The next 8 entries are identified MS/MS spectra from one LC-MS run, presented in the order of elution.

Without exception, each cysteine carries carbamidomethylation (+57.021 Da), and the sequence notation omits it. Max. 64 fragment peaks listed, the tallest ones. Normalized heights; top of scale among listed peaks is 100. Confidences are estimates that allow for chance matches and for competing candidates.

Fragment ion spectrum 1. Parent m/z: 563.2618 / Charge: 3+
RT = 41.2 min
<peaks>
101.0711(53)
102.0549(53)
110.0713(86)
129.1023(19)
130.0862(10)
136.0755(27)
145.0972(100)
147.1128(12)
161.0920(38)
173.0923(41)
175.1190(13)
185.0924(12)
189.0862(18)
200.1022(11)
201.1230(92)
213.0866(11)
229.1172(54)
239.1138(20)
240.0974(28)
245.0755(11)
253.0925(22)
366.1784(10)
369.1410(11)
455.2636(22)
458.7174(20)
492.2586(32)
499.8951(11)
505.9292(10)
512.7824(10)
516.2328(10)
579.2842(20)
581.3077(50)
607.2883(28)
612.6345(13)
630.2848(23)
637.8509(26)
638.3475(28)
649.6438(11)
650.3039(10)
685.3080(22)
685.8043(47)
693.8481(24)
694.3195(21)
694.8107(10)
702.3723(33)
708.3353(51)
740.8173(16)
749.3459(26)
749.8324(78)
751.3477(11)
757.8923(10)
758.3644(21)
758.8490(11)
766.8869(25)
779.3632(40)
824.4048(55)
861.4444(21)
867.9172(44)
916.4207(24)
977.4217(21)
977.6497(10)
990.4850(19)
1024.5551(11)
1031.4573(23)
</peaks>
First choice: TAQQEVDHATDMVSR [confident]
PTMs: none | Chemical formula: C67H110N22O27S | Explained intensity: 45% | Backbone bonds with an ion: 10 of 14 | Protein's organism: Homo sapiens | Neutral mass: 1686.764 Da
Assignments:
<peaks>
101.0711(53) imm Q
102.0549(53) imm E
110.0713(86) imm H
129.1023(19) ?
130.0862(10) ?
136.0755(27) ?
145.0972(100) a2
147.1128(12) ?
161.0920(38) ?
173.0923(41) b2
175.1190(13) y1
185.0924(12) ?
189.0862(18) ?
200.1022(11) ?
201.1230(92) ?
213.0866(11) ?
229.1172(54) ?
239.1138(20) ?
240.0974(28) ?
245.0755(11) ?
253.0925(22) ?
366.1784(10) ?
369.1410(11) ?
455.2636(22) ?
458.7174(20) y8^2
492.2586(32) y4
499.8951(11) ?
505.9292(10) ?
512.7824(10) ?
516.2328(10) y9^2
579.2842(20) ?
581.3077(50) ?
607.2883(28) y5
612.6345(13) ?
630.2848(23) y11^2
637.8509(26) ?
638.3475(28) ?
649.6438(11) ?
650.3039(10) ?
685.3080(22) y12-H2O^2
685.8043(47) y12-NH3^2
693.8481(24) ?
694.3195(21) y12^2
694.8107(10) ?
702.3723(33) ?
708.3353(51) y6
740.8173(16) ?
749.3459(26) y13-H2O^2
749.8324(78) y13-NH3^2
751.3477(11) ?
757.8923(10) ?
758.3644(21) ?
758.8490(11) ?
766.8869(25) ?
779.3632(40) y7
824.4048(55) ?
861.4444(21) ?
867.9172(44) ?
916.4207(24) y8
977.4217(21) ?
977.6497(10) ?
990.4850(19) ?
1024.5551(11) ?
1031.4573(23) y9
</peaks>

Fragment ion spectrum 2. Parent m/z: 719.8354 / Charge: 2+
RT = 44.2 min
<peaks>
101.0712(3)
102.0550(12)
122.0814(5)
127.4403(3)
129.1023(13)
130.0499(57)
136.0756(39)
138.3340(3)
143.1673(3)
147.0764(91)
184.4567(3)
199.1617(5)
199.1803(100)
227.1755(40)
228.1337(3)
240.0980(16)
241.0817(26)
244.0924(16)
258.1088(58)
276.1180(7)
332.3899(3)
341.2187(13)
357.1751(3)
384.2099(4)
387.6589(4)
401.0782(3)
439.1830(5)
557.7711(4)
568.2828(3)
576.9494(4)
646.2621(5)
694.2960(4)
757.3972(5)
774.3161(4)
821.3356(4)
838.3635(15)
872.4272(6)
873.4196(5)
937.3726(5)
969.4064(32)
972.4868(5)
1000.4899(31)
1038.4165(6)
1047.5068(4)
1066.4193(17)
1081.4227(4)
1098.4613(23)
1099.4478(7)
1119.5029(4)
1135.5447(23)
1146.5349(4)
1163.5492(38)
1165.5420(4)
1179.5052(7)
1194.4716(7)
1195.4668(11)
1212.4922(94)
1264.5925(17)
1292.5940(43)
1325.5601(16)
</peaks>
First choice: ILNEMRDQYEQ [confident]
PTMs: none | Chemical formula: C60H95N17O22S | Explained intensity: 80% | Backbone bonds with an ion: 10 of 10 | Protein's organism: Homo sapiens | Neutral mass: 1437.656 Da
Assignments:
<peaks>
101.0712(3) imm Q
102.0550(12) imm E
122.0814(5) ?
127.4403(3) ?
129.1023(13) ?
130.0499(57) y1-NH3
136.0756(39) imm Y
138.3340(3) ?
143.1673(3) ?
147.0764(91) y1
184.4567(3) ?
199.1617(5) ?
199.1803(100) a2
227.1755(40) b2
228.1337(3) LN internal
240.0980(16) ?
241.0817(26) ?
244.0924(16) NE internal
258.1088(58) y2-H2O
276.1180(7) y2
332.3899(3) ?
341.2187(13) b3
357.1751(3) LNE internal
384.2099(4) ?
387.6589(4) ?
401.0782(3) ?
439.1830(5) y3
557.7711(4) ?
568.2828(3) ?
576.9494(4) ?
646.2621(5) ?
694.2960(4) ?
757.3972(5) b6
774.3161(4) ?
821.3356(4) y6-NH3
838.3635(15) y6
872.4272(6) b7
873.4196(5) ?
937.3726(5) ?
969.4064(32) y7
972.4868(5) a8
1000.4899(31) b8
1038.4165(6) ?
1047.5068(4) ?
1066.4193(17) ?
1081.4227(4) y8-NH3
1098.4613(23) y8
1099.4478(7) ?
1119.5029(4) ?
1135.5447(23) ?
1146.5349(4) b9-NH3
1163.5492(38) b9
1165.5420(4) ?
1179.5052(7) ?
1194.4716(7) y9-H2O
1195.4668(11) y9-NH3
1212.4922(94) y9
1264.5925(17) a10
1292.5940(43) b10
1325.5601(16) y10
</peaks>

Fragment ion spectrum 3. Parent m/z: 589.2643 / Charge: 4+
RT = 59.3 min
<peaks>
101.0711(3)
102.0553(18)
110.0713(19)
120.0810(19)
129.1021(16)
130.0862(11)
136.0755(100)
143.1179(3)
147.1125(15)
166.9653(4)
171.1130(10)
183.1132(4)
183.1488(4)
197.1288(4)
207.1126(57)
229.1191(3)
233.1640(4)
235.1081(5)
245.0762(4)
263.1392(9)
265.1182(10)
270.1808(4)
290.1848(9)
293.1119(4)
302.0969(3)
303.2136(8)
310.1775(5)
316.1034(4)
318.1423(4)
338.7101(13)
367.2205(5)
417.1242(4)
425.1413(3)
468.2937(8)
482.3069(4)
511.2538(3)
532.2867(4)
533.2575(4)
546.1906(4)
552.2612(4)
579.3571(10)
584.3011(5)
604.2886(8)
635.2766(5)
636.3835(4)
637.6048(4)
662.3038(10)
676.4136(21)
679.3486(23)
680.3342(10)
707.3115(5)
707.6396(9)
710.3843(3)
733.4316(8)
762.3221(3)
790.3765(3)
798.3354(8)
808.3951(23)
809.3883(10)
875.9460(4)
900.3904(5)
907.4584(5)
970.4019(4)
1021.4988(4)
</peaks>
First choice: AYPLHDGDYN[Deamidated]GENVEFNDRK [probable]
PTMs: deamidation on N10 | Chemical formula: C102H144N28O37 | Explained intensity: 60% | Backbone bonds with an ion: 9 of 19 | Protein's organism: Homo sapiens | Neutral mass: 2353.028 Da
Assignments:
<peaks>
101.0711(3) ?
102.0553(18) imm E
110.0713(19) imm H
120.0810(19) imm F
129.1021(16) y1-H2O
130.0862(11) y1-NH3
136.0755(100) imm Y
143.1179(3) ?
147.1125(15) y1
166.9653(4) ?
171.1130(10) ?
183.1132(4) ?
183.1488(4) ?
197.1288(4) ?
207.1126(57) a2
229.1191(3) VE internal
233.1640(4) ?
235.1081(5) b2
245.0762(4) ?
263.1392(9) ?
265.1182(10) ?
270.1808(4) ?
290.1848(9) ?
293.1119(4) ?
302.0969(3) N[Deamidated]GE internal
303.2136(8) y2
310.1775(5) ?
316.1034(4) ?
318.1423(4) ?
338.7101(13) ?
367.2205(5) ?
417.1242(4) ?
425.1413(3) HDGD internal
468.2937(8) ?
482.3069(4) ?
511.2538(3) y8^2
532.2867(4) y4
533.2575(4) ?
546.1906(4) ?
552.2612(4) ?
579.3571(10) ?
584.3011(5) ?
604.2886(8) y10^2
635.2766(5) PLHDGD internal
636.3835(4) ?
637.6048(4) ?
662.3038(10) ?
676.4136(21) ?
679.3486(23) y5
680.3342(10) ?
707.3115(5) y18^3
707.6396(9) y18^3 iso1
710.3843(3) ?
733.4316(8) ?
762.3221(3) ?
790.3765(3) y6-H2O
798.3354(8) ?
808.3951(23) y6
809.3883(10) ?
875.9460(4) ?
900.3904(5) ?
907.4584(5) y7
970.4019(4) ?
1021.4988(4) y8
</peaks>

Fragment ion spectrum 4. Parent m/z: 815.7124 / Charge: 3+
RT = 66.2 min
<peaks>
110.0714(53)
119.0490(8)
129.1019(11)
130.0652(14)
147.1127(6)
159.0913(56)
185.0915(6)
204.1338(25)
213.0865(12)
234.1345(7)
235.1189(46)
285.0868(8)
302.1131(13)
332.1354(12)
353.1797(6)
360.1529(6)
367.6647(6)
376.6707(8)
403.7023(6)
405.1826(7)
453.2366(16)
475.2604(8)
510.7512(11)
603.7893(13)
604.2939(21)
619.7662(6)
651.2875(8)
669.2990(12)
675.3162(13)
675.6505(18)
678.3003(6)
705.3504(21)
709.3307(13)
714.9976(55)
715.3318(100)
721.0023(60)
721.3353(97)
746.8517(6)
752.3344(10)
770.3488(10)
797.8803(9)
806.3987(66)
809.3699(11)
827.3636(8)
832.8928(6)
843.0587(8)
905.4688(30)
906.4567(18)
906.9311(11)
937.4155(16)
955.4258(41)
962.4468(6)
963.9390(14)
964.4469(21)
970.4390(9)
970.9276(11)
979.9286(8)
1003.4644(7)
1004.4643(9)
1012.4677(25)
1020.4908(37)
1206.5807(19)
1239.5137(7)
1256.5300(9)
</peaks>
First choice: [Acetyl]-NKHPDFATTGQWDVTTERDGK [probable]
PTMs: acetylation on the N-terminus | Chemical formula: C105H157N31O37 | Explained intensity: 64% | Backbone bonds with an ion: 13 of 20 | Protein's organism: Homo sapiens | Neutral mass: 2444.115 Da
Assignments:
<peaks>
110.0714(53) imm H
119.0490(8) ?
129.1019(11) y1-H2O
130.0652(14) ?
147.1127(6) y1
159.0913(56) imm W
185.0915(6) PD-CO internal
204.1338(25) y2
213.0865(12) PD internal
234.1345(7) ?
235.1189(46) HP internal
285.0868(8) ?
302.1131(13) WD internal
332.1354(12) ?
353.1797(6) y6^2
360.1529(6) PDF internal
367.6647(6) ?
376.6707(8) ?
403.7023(6) y7^2
405.1826(7) b3-NH3
453.2366(16) y8^2
475.2604(8) y4
510.7512(11) y9^2
603.7893(13) y10^2
604.2939(21) ?
619.7662(6) ?
651.2875(8) ?
669.2990(12) ?
675.3162(13) y18^3
675.6505(18) y18^3 iso1
678.3003(6) ?
705.3504(21) y6
709.3307(13) ?
714.9976(55) ?
715.3318(100) ?
721.0023(60) y19^3
721.3353(97) y19^3 iso1
746.8517(6) y13^2
752.3344(10) ?
770.3488(10) ?
797.8803(9) ?
806.3987(66) y7
809.3699(11) ?
827.3636(8) ?
832.8928(6) y15^2
843.0587(8) ?
905.4688(30) y8
906.4567(18) ?
906.9311(11) ?
937.4155(16) ?
955.4258(41) y17-NH3^2
962.4468(6) ?
963.9390(14) y17^2
964.4469(21) y17^2 iso1
970.4390(9) ?
970.9276(11) ?
979.9286(8) ?
1003.4644(7) y9-NH3
1004.4643(9) ?
1012.4677(25) y18^2
1020.4908(37) y9
1206.5807(19) y10
1239.5137(7) ?
1256.5300(9) ?
</peaks>

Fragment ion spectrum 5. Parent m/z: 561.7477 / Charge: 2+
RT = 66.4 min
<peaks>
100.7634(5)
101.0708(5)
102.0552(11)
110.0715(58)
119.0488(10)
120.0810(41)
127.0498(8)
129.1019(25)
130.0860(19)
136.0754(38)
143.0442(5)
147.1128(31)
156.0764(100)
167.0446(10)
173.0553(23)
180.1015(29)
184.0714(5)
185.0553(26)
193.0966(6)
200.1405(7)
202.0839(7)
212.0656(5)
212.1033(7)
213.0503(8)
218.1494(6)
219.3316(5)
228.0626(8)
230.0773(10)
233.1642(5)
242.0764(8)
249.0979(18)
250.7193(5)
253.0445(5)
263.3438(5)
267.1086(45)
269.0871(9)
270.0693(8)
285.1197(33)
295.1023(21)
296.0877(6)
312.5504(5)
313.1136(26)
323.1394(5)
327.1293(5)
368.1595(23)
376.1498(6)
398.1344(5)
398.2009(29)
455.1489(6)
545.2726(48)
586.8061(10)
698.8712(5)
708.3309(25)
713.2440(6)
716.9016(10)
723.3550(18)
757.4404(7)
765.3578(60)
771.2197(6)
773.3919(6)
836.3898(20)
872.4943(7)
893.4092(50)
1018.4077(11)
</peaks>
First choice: NN[Deamidated]GAGYFLEH [probable]; N[Deamidated]NGAGYFLEH [unlikely]
The doubt is over which residue is modified.
PTMs: deamidation on N2 | Chemical formula: C50H67N13O17 | Explained intensity: 60% | Backbone bonds with an ion: 8 of 9 | Protein's organism: Homo sapiens | Neutral mass: 1121.481 Da
Assignments for the leading candidate:
<peaks>
100.7634(5) ?
101.0708(5) ?
102.0552(11) imm E
110.0715(58) imm H
119.0488(10) ?
120.0810(41) imm F
127.0498(8) ?
129.1019(25) ?
130.0860(19) ?
136.0754(38) imm Y
143.0442(5) ?
147.1128(31) ?
156.0764(100) y1
167.0446(10) ?
173.0553(23) N[Deamidated]G internal
180.1015(29) ?
184.0714(5) ?
185.0553(26) ?
193.0966(6) ?
200.1405(7) ?
202.0839(7) a2
212.0656(5) b2-H2O
212.1033(7) ?
213.0503(8) b2-NH3
218.1494(6) ?
219.3316(5) ?
228.0626(8) ?
230.0773(10) b2
233.1642(5) ?
242.0764(8) ?
249.0979(18) ?
250.7193(5) ?
253.0445(5) ?
263.3438(5) ?
267.1086(45) y2-H2O
269.0871(9) b3-H2O
270.0693(8) b3-NH3
285.1197(33) y2
295.1023(21) ?
296.0877(6) ?
312.5504(5) ?
313.1136(26) ?
323.1394(5) ?
327.1293(5) ?
368.1595(23) GYF internal
376.1498(6) ?
398.1344(5) b5-NH3
398.2009(29) y3
455.1489(6) ?
545.2726(48) y4
586.8061(10) ?
698.8712(5) ?
708.3309(25) y5
713.2440(6) ?
716.9016(10) ?
723.3550(18) ?
757.4404(7) ?
765.3578(60) y6
771.2197(6) ?
773.3919(6) ?
836.3898(20) y7
872.4943(7) ?
893.4092(50) y8
1018.4077(11) ?
</peaks>

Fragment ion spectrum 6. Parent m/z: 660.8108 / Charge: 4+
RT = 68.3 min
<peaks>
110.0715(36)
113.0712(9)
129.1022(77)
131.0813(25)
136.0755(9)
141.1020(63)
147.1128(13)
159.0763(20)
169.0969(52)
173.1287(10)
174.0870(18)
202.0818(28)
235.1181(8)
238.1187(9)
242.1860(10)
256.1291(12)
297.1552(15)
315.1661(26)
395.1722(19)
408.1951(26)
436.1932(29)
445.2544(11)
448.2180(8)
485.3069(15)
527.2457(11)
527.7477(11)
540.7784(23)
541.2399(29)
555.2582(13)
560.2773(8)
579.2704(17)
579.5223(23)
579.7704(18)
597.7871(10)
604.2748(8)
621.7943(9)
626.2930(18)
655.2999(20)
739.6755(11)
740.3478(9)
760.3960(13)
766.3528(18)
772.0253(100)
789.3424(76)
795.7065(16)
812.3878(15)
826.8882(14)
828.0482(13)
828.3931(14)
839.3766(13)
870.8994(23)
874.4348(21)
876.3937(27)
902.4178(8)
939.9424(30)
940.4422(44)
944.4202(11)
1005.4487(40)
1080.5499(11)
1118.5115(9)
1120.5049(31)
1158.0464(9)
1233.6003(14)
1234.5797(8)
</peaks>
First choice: ASPAPGSGHPEGPGAHLDMNSLDRAQA [probable]
PTMs: none | Chemical formula: C109H170N36O39S | Explained intensity: 39% | Backbone bonds with an ion: 12 of 26 | Protein's organism: Homo sapiens | Neutral mass: 2639.214 Da
Assignments:
<peaks>
110.0715(36) imm H
113.0712(9) ?
129.1022(77) ?
131.0813(25) a2
136.0755(9) ?
141.1020(63) ?
147.1128(13) ?
159.0763(20) b2
169.0969(52) ?
173.1287(10) ?
174.0870(18) ?
202.0818(28) GSG internal
235.1181(8) ?
238.1187(9) b3-H2O
242.1860(10) ?
256.1291(12) b3
297.1552(15) NSL-H2O internal
315.1661(26) NSL internal
395.1722(19) ?
408.1951(26) ?
436.1932(29) PGSGH internal
445.2544(11) y4
448.2180(8) ?
485.3069(15) ?
527.2457(11) ?
527.7477(11) ?
540.7784(23) ?
541.2399(29) ?
555.2582(13) ?
560.2773(8) y5
579.2704(17) ?
579.5223(23) ?
579.7704(18) ?
597.7871(10) ?
604.2748(8) ?
621.7943(9) ?
626.2930(18) ?
655.2999(20) ?
739.6755(11) y22^3
740.3478(9) ?
760.3960(13) y7
766.3528(18) ?
772.0253(100) y23^3
789.3424(76) ?
795.7065(16) y24^3
812.3878(15) ?
826.8882(14) y16^2
828.0482(13) y25^3
828.3931(14) ?
839.3766(13) ?
870.8994(23) ?
874.4348(21) y8
876.3937(27) ?
902.4178(8) ?
939.9424(30) y18^2
940.4422(44) y18^2 iso1
944.4202(11) ?
1005.4487(40) ?
1080.5499(11) ?
1118.5115(9) ?
1120.5049(31) y10
1158.0464(9) ?
1233.6003(14) y11
1234.5797(8) ?
</peaks>

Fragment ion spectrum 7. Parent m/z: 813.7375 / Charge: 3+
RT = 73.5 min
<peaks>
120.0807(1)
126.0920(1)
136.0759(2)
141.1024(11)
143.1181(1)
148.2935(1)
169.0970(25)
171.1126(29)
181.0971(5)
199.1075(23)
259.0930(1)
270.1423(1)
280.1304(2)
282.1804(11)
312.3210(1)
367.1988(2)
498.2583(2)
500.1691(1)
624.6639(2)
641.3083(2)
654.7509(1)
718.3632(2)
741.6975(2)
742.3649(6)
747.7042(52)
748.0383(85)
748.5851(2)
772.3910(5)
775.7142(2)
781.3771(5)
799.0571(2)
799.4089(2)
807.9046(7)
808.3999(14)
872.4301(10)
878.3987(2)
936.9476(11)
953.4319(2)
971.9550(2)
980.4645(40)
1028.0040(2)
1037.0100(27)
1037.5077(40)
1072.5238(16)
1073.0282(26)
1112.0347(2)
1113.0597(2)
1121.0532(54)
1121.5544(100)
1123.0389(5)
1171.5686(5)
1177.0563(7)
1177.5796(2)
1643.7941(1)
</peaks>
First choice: PTPALSEEASSSSIRERPPEEVA [probable]
PTMs: none | Chemical formula: C102H167N29O40 | Explained intensity: 84% | Backbone bonds with an ion: 10 of 22 | Protein's organism: Homo sapiens | Neutral mass: 2438.191 Da
Assignments:
<peaks>
120.0807(1) ?
126.0920(1) ?
136.0759(2) ?
141.1024(11) ?
143.1181(1) ?
148.2935(1) ?
169.0970(25) ?
171.1126(29) a2
181.0971(5) b2-H2O
199.1075(23) b2
259.0930(1) ?
270.1423(1) TPA internal
280.1304(2) ?
282.1804(11) PAL internal
312.3210(1) ?
367.1988(2) b4
498.2583(2) PALSE internal
500.1691(1) ?
624.6639(2) ?
641.3083(2) y6
654.7509(1) ?
718.3632(2) ?
741.6975(2) ?
742.3649(6) ?
747.7042(52) y21^3
748.0383(85) y21^3 iso1
748.5851(2) ?
772.3910(5) y14^2
775.7142(2) ?
781.3771(5) ?
799.0571(2) ?
799.4089(2) ?
807.9046(7) y15^2
808.3999(14) ?
872.4301(10) y16^2
878.3987(2) ?
936.9476(11) y17^2
953.4319(2) ?
971.9550(2) y18-NH3^2
980.4645(40) y18^2
1028.0040(2) y19-H2O^2
1037.0100(27) y19^2
1037.5077(40) y19^2 iso1
1072.5238(16) y20^2
1073.0282(26) y20^2 iso1
1112.0347(2) y21-H2O^2
1113.0597(2) ?
1121.0532(54) y21^2
1121.5544(100) y21^2 iso1
1123.0389(5) ?
1171.5686(5) y22^2
1177.0563(7) ?
1177.5796(2) ?
1643.7941(1) ?
</peaks>

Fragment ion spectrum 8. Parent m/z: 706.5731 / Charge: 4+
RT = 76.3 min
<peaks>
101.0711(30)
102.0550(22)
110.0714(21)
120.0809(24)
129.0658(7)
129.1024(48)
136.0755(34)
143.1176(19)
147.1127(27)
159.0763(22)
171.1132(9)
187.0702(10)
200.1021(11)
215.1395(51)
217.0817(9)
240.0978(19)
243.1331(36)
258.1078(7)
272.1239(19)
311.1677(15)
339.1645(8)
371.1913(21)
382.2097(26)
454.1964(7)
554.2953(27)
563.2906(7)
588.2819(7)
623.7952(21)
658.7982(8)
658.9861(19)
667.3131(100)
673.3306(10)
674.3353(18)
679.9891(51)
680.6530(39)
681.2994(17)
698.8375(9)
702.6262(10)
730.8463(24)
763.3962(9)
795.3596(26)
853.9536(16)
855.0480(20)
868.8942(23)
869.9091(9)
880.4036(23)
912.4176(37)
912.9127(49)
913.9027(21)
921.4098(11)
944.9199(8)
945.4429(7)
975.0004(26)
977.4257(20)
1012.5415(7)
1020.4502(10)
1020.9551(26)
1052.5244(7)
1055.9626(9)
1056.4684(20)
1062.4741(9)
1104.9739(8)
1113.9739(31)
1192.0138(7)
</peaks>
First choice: LEQAGVDASESFEDVGHSSDAREM[Oxidation]LK [confident]
PTMs: oxidation on M24 | Chemical formula: C116H183N33O47S | Explained intensity: 43% | Backbone bonds with an ion: 12 of 25 | Protein's organism: Homo sapiens | Neutral mass: 2822.263 Da
Assignments:
<peaks>
101.0711(30) imm Q
102.0550(22) imm E
110.0714(21) imm H
120.0809(24) imm F
129.0658(7) ?
129.1024(48) y1-H2O
136.0755(34) ?
143.1176(19) ?
147.1127(27) y1
159.0763(22) ?
171.1132(9) ?
187.0702(10) ?
200.1021(11) ?
215.1395(51) a2
217.0817(9) ?
240.0978(19) ?
243.1331(36) b2
258.1078(7) ?
272.1239(19) GVD internal
311.1677(15) ?
339.1645(8) ?
371.1913(21) b3
382.2097(26) y6^2
454.1964(7) ?
554.2953(27) ?
563.2906(7) ?
588.2819(7) ?
623.7952(21) y11^2
658.7982(8) ?
658.9861(19) ?
667.3131(100) ?
673.3306(10) y12^2
674.3353(18) ?
679.9891(51) ?
680.6530(39) ?
681.2994(17) ?
698.8375(9) ?
702.6262(10) ?
730.8463(24) y13^2
763.3962(9) ?
795.3596(26) y14^2
853.9536(16) ?
855.0480(20) ?
868.8942(23) y15^2
869.9091(9) ?
880.4036(23) ?
912.4176(37) y16^2
912.9127(49) y16^2 iso1
913.9027(21) ?
921.4098(11) ?
944.9199(8) ?
945.4429(7) ?
975.0004(26) ?
977.4257(20) ?
1012.5415(7) ?
1020.4502(10) y18^2
1020.9551(26) ?
1052.5244(7) ?
1055.9626(9) y19^2
1056.4684(20) y19^2 iso1
1062.4741(9) ?
1104.9739(8) y20-NH3^2
1113.9739(31) ?
1192.0138(7) ?
</peaks>

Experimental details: Origin (species): Homo sapiens. Conditions of this sample: method: Q Exactive, LC-MS/MS. How were the ions fragmented? By HCD.